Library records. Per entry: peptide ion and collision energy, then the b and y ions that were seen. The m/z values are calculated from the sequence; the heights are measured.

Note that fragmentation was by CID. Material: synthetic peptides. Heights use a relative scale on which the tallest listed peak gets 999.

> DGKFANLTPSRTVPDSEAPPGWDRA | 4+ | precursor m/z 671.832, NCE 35
(246.156,10) <y2>|(260.132,3) <b5(2+)>|(274.135,5) <y4(2+)>
(301.151,4) <b3>|(317.153,6) <b6(2+)>|(351.172,54) <y6(2+)>
(361.183,10) <y3>|(396.544,5) <b11(3+)>|(399.698,593) <y7(2+)>
(424.219,60) <b8(2+)>|(430.226,8) <b12(3+)>|(435.217,45) <y8(2+)>
(448.219,5) <b4>|(463.249,4) <b13(3+)>|(495.600,7) <b14(3+)>
(516.261,13) <b10(2+)>|(519.256,14) <b5>|(533.942,7) <b15(3+)>
(543.254,19) <y10(2+)>|(547.262,22) <y4>|(580.948,7) <y16(3+)>
(604.284,69) <y5>|(605.967,27) <b17(3+)>|(613.299,87) <y17(3+)>
(629.646,111) <b18(3+)>|(633.299,61) <b6>|(644.836,99) <b12(2+)>
(694.348,155) <b20(3+)>|(694.370,155) <b13(2+)>|(701.337,155) <y6>
(713.355,17) <b21(3+)>|(722.691,18) <y20(3+)>|(742.896,18) <b14(2+)>
(746.370,19) <y21(3+)>|(746.383,19) <b7>|(775.382,31) <b22(3+)>
(795.393,10) <y22(3+)>|(798.389,259) <y7>|(800.410,75) <b15(2+)>
(813.724,18) <b23(3+)>|(827.403,12) <y15(2+)>|(843.926,31) <b16(2+)>
(847.431,30) <b8>|(857.098,14) <y24(3+)>|(865.758,37) <b24(3+)>
(869.426,28) <y8>|(908.447,278) <b17(2+)>|(919.445,73) <y17(2+)>
(943.966,999) <b18(2+)>|(944.484,999) <b9>|(992.492,5) <b19(2+)>
(998.469,7) <y9>|(1026.511,6) <y19(2+)>|(1031.516,3) <b10>
(1069.529,5) <b21(2+)>|(1083.532,3) <y20(2+)>|(1085.501,3) <y10>
(1187.617,2) <b11>|(1192.585,1) <y22(2+)>|(1200.528,1) <y11>
(1256.633,2) <y23(2+)>|(1288.664,1) <b12>|(1297.581,1) <y12>
(1387.733,1) <b13>

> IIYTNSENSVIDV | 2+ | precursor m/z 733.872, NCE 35
(227.175,49) <b2>|(233.113,256) <y2>|(346.197,215) <y3>
(390.239,157) <b3>|(445.266,55) <y4>|(491.286,78) <b4>
(532.298,103) <y5>|(605.329,152) <b5>|(646.341,110) <y6>
(692.361,106) <b6>|(775.383,66) <y7>|(821.404,93) <b7>
(862.415,125) <y8>|(935.447,112) <b8>|(976.458,43) <y9>
(1022.479,123) <b9>|(1077.506,215) <y10>|(1121.547,768) <b10>
(1234.631,999) <b11>|(1349.658,165) <b12>

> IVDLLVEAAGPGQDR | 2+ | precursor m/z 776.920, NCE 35
(290.146,38) <y2>|(328.187,16) <b3>|(350.672,1) <y7(2+)>
(386.191,1) <y8(2+)>|(418.204,23) <y3>|(441.271,28) <b4>
(450.712,1) <y9(2+)>|(475.226,7) <y4>|(500.246,1) <y10(2+)>
(554.355,68) <b5>|(572.279,470) <y5>|(613.330,7) <y12(2+)>
(629.300,999) <y6>|(653.423,77) <b6>|(670.844,11) <y13(2+)>
(700.337,216) <y7>|(720.378,2) <y14(2+)>|(771.374,37) <y8>
(782.466,12) <b7>|(853.503,152) <b8>|(900.417,156) <y9>
(924.540,642) <b9>|(981.562,339) <b10>|(999.485,113) <y10>
(1078.614,4) <b11>|(1112.569,27) <y11>|(1135.636,18) <b12>
(1225.654,4) <y12>|(1263.694,49) <b13>|(1340.680,7) <y13>
(1378.721,7) <b14>|(1439.749,1) <y14>